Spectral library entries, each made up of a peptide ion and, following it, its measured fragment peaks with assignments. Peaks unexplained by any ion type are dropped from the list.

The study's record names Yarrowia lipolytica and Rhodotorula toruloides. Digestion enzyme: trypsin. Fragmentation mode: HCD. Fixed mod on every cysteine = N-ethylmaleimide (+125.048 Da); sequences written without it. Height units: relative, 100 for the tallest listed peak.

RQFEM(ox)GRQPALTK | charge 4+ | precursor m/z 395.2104
120.080	100.0% = immonium F
129.101	16.9% = y1-H2O
130.085	13.3% = y1-NH3
147.112	15.5% = y1
248.159	24.4% = y2
285.165	31.4% = b2
361.244	12.7% = y3
404.241	16.9% = a3
432.234	26.1% = b3
435.762	12.9% = y8^2+
461.222	17.8% = b7^2+
477.275	13.0% = y9-CH4SO^2+
509.280	5.4% = y9^2+
516.248	6.1% = b8-H2O^2+
525.250	42.6% = b8^2+
561.276	16.6% = b4
Estimated probability: 0.99

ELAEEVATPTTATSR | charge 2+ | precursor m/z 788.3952
201.085	10.2% = AE internal
215.137	11.2% = a2
259.090	11.1% = EE internal
296.159	10.7% = b3-H2O
314.168	11.8% = b3
330.130	15.0% = AEE internal
425.201	13.8% = b4-H2O
554.243	10.4% = b5-H2O
733.381	80.1% = y7
834.427	53.4% = y8
905.465	100.0% = y9
1004.537	46.2% = y10
1133.577	21.2% = y11
1333.640	16.8% = y13
Estimated probability: 0.99

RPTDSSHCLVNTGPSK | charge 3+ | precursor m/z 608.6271
110.070	49.7% = immonium H
129.101	29.5% = y1-H2O
147.112	18.3% = y1
331.198	23.3% = y3
382.179	16.8% = b7-H2O^2+
391.184	55.9% = b7^2+
470.236	25.8% = b4
505.213	100.0% = b8^2+
561.755	60.8% = b9^2+
602.626	31.3% = prec-H2O^3+
603.311	30.7% = y6
611.290	29.7% = b10^2+
644.302	49.8% = b6
668.315	22.0% = b11^2+
677.830	16.1% = y12^2+
702.380	44.8% = y7
738.343	19.8% = b13-H2O^2+
747.345	17.5% = b13^2+
781.357	27.4% = b7
815.466	48.1% = y8
1043.526	61.2% = y9
Estimated probability: 0.99